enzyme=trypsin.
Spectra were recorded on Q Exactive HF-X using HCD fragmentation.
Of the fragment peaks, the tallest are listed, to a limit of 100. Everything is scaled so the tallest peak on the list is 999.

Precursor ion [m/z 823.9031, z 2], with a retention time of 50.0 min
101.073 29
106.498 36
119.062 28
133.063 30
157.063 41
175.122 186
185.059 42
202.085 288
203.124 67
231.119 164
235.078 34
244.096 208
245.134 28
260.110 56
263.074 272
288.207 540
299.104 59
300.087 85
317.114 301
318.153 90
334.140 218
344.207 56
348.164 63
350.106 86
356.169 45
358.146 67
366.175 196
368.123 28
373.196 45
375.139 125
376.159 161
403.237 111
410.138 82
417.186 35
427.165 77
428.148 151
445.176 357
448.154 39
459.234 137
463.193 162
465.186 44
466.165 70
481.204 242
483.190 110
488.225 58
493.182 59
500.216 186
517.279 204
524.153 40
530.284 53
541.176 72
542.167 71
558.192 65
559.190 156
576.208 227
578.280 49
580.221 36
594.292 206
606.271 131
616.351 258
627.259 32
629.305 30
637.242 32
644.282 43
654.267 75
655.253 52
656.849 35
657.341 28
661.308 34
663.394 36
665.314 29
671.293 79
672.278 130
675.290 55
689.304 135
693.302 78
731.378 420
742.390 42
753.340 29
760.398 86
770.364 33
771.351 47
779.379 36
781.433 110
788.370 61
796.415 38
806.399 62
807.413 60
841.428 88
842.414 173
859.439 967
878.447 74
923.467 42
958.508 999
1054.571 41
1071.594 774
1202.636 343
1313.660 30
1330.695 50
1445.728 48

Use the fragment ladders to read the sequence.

The precursor has m/z 823.9031 and charge 2+, which gives a neutral mass of 1645.792 Da.

y ladder (C-terminus first), start = water + proton (19.018):
y1 175.122: +156.104 = R
y2 288.207: +113.085 = L/I
y3 403.237: +115.030 = D
y4 517.279: +114.042 = N
y5 616.351: +99.072 = V
y6 731.378: +115.027 = D
y7 859.439: +128.061 = Q
y8 958.508: +99.069 = V
y9 1071.594: +113.086 = L/I
y10 1202.636: +131.042 = M
y11 1330.695: +128.059 = Q
y12 1445.728: +115.033 = D
From the final y ion to the full peptide (MH+): 201.07 = a gap that could be N + S

b ladder (N-terminus first), start = proton (1.007):
b2 202.085: +201.078 = a gap that could be N + S
b3 317.114: +115.029 = D
b4 445.176: +128.062 = Q
b6 689.304: +244.128 = a gap that could be F + P, or L/I + M
b7 788.370: +99.066 = V

That gives {201.078}DQMLVQDVNDLR; these steps do not settle the rest. I and L are not distinguished.

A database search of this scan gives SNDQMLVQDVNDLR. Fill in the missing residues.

201.078 Da is SN, whose residues add up to 201.075.
The peptide's calculated mass is 1645.773 Da.

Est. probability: 0.99
Matched peaks: 101.073: imm(Q); 175.122: y1; 185.059: b2-NH3; 202.085: b2; 244.096: DQ internal; 245.134: ML internal; 260.110: QM internal; 288.207: y2; 299.104: b3-H2O; 300.087: b3-NH3; 317.114: b3; 344.207: MLV internal; 373.196: QML internal; 375.139: DQM internal; 403.237: y3; 427.165: b4-H2O; 428.148: b4-NH3; 445.176: b4; 488.225: DQML internal; 517.279: y4; 559.190: b5-NH3; 616.351: y5; 656.849: y11-H2O++; 657.341: y11-NH3++; 661.308: a6; 671.293: b6-H2O; 672.278: b6-NH3; 689.304: b6; 731.378: y6; 770.364: b7-H2O; 771.351: b7-NH3; 788.370: b7; 841.428: y7-H2O; 842.414: y7-NH3; 859.439: y7; 958.508: y8; 1054.571: y9-NH3; 1071.594: y9; 1202.636: y10; 1313.660: y11-NH3; 1330.695: y11; 1445.728: y12